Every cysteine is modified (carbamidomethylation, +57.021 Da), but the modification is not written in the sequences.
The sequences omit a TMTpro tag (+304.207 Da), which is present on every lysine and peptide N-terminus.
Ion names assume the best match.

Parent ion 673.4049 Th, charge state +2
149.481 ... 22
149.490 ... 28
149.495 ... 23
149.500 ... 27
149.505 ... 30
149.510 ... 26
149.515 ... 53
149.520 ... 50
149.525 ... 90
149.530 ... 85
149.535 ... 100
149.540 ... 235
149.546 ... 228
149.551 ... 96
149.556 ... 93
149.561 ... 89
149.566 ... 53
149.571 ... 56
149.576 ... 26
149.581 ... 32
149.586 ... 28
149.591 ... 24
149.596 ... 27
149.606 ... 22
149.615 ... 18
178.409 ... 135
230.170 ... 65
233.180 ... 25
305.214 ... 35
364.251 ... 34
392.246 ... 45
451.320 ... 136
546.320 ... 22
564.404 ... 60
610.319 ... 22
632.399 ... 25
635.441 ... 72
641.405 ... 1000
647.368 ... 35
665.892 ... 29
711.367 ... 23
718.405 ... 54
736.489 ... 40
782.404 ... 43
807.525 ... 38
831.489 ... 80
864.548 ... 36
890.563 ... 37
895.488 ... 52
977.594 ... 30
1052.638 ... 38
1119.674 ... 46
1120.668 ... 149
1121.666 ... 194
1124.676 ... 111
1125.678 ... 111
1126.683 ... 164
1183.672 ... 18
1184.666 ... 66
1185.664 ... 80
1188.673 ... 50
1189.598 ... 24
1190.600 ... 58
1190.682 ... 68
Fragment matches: 305.214 = cleaved tag, 364.251 = a(1), 392.246 = b(1), 451.320 = y(1), 546.320 = b(3)-CH4SO, 564.404 = y(2), 610.319 = b(3), 635.441 = y(3), 641.405 = precursor-CH4SO++, 647.368 = b(4)-CH4SO, 711.367 = b(4), 718.405 = b(5)-CH4SO, 736.489 = y(4), 782.404 = b(5), 807.525 = y(5), 831.489 = b(6)-CH4SO, 890.563 = y(6)-CH4SO, 895.488 = b(6)
Sequence: SM[Oxidation]ATAIK
Confidence in the match: highly likely
Calculated monoisotopic mass: 1344.7932 Da
Error: +1.5 ppm
Matched intensity: 37%
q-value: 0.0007
Source protein: Prominin-1 (PROM1, O43490)
Organism: Homo sapiens
Order not fixed by the main ion series: none

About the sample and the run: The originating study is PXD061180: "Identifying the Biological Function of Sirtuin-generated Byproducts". Sample species: Homo sapiens. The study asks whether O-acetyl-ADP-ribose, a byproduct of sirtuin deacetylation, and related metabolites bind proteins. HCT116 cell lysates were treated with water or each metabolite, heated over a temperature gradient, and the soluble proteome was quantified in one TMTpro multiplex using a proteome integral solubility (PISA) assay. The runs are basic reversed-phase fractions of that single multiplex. Sample conditions: strain: HCT116; material: cell lysate; extract: soluble fraction after 48-58 °C heat gradient; multiplexed treatments: water control, O-acetyl-ADP-ribose, ADP-ribose, nicotinamide, NAD, AMP (1 mM each). Digestion was done with trypsin. Precursors were fragmented using HCD; instrument: Orbitrap Fusion Lumos.